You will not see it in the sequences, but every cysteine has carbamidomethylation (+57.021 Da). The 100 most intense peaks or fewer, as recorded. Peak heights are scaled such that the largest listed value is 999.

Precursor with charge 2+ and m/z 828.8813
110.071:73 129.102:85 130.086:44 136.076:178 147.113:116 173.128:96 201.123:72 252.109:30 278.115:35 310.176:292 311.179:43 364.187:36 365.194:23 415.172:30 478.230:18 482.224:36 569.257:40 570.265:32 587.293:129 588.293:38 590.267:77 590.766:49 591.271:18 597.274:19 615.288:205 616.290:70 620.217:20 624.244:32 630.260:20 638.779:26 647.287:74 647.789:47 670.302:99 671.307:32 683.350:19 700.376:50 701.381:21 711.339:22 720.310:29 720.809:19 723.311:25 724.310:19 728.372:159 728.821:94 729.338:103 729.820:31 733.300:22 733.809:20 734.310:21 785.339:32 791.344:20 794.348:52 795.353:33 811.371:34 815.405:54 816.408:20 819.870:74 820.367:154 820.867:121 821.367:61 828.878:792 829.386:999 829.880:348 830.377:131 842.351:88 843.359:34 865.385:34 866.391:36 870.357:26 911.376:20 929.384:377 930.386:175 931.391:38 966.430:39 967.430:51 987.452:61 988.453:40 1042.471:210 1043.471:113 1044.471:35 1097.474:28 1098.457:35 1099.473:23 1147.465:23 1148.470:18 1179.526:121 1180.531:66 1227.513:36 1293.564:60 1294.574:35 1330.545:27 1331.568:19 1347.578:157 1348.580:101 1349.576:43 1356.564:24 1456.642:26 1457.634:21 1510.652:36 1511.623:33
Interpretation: SLYNHISGDTSGDYK
Estimated confidence: very strong, 99%
Modifications: none
Elemental formula: C71H105N19O27
Cleavages seen: 11 of 14
Labelled peaks: 829.39 [precursor(2+) isotope]; 828.88 [precursor(2+)]; 929.38 [y9]; 829.88 [precursor(2+) 2nd isotope]; 310.18 [y2]; 1042.47 [y10]; 615.29 [b5]; 136.08 [Y immonium]; 930.39 [y9 isotope]; 728.37 [b6]; 1347.58 [b13]; 820.37 [precursor-NH3(2+)]; 830.38 [precursor(2+) 3rd isotope]; 587.29 [a5]; 1179.53 [y11]; 820.87 [precursor-NH3(2+) isotope]; 147.11 [y1]; 1043.47 [y10 isotope]; 1348.58 [b13 isotope]; 670.30 [y6]; 173.13 [a2]; 728.82 [y13(2+)]; 842.35 [y8]; 129.10 [y1-H2O]; 590.27 [y11(2+)]; 647.29 [y12(2+)]; 819.87 [precursor-H2O(2+)]; 110.07 [H immonium]; 201.12 [b2]; 616.29 [b5 isotope]; 1180.53 [y11 isotope]; 987.45 [b9]; 821.37 [precursor-NH3(2+) 2nd isotope]; 1293.56 [y12]; 815.41 [b7]; 700.38 [a6]; 590.77 [y11(2+) isotope]; 647.79 [y12(2+) isotope]; 130.09 [y1-NH3]; 311.18 [y2 isotope]; 1349.58 [b13 2nd isotope]; 569.26 [y5]; 988.45 [b9 isotope]; 588.29 [a5 isotope]; 931.39 [y9 2nd isotope]; 482.22 [y4]; 364.19 [b3]; 1510.65 [b14]; 1294.57 [y12 isotope]; 1044.47 [y10 2nd isotope]; 278.12 [int(YN)]; 843.36 [y8 isotope]; 671.31 [y6 isotope]; 415.17 [int(YNH)]; 252.11 [int(NH)]; 720.31 [y13-NH3(2+)]; 1330.55 [b13-NH3]; 1456.64 [y13]; 638.78 [y12-NH3(2+)]; 365.19 [int(NHI)]; 711.34 [b6-NH3]; 701.38 [a6 isotope]; 1457.63 [y13 isotope]; 816.41 [b7 isotope]; 911.38 [y9-H2O]; 597.27 [b5-H2O]; 720.81 [y13-NH3(2+) isotope]; 478.23 [b4]; 591.27 [y11(2+) 2nd isotope]

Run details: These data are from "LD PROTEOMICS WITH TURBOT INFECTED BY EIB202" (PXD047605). The analysed material came from Scophthalmus maximus. The sample: material: liver lipid droplets; time: 48 hours post-injection; treatment: PBS injection (control). Proteolytic enzyme: trypsin. The measurements used Q Exactive HF as the mass spectrometer and HCD for fragmentation.